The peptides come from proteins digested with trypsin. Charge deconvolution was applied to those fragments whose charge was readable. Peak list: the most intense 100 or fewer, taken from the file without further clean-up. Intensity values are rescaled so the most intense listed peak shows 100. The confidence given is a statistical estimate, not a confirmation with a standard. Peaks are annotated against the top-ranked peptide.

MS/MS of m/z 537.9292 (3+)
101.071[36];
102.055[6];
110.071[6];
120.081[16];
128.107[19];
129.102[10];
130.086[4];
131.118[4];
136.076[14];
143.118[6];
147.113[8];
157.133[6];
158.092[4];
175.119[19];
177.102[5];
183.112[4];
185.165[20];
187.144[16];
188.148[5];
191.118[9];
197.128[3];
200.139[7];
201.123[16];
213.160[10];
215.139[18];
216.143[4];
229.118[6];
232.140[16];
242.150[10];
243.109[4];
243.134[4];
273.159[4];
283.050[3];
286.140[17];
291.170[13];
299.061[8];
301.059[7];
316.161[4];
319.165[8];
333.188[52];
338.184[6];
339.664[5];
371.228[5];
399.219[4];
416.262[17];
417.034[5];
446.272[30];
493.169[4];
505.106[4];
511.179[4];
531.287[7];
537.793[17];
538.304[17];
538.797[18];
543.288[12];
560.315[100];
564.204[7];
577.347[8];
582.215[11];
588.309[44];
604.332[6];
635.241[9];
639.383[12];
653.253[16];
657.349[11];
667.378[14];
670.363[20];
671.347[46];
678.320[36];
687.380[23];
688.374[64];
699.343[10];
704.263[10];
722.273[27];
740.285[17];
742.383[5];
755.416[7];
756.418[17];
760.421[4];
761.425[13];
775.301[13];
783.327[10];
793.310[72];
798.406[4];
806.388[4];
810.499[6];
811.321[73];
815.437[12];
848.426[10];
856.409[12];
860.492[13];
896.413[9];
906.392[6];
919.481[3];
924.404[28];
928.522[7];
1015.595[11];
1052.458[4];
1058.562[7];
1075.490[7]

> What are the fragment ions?
175.119	y_1 +R
232.140	y_2 +G
333.188	y_3 +T
446.272	y_4 +L
560.315	y_5 +N
688.374	y_6 +Q
511.179	b_4
582.215	b_5 +A
653.253	b_6 +A
740.285	b_7 +S
811.321	b_8 +A
924.404	b_9 +L
1052.458	b_10 +Q
158.092	y_1-NH3
316.161	y_3-NH3
543.288	y_5-NH3
670.363	y_6-H2O
671.347	y_6-NH3
493.169	b_4-H2O
564.204	b_5-H2O
635.241	b_6-H2O
722.273	b_7-H2O
793.310	b_8-H2O
906.392	b_9-H2O
102.055	a_1
783.327	a_8
896.413	a_9
806.388	prec++
187.144	int LT-CO
197.128	int LT-H2O
215.139	int LT
242.150	int LQ
243.109	int QN
101.071	imm. Q
110.071	imm. H
188.148	int LT-CO M+1
216.143	int LT M+1

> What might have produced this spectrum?
EEDHAASALQNLTGR (0.99)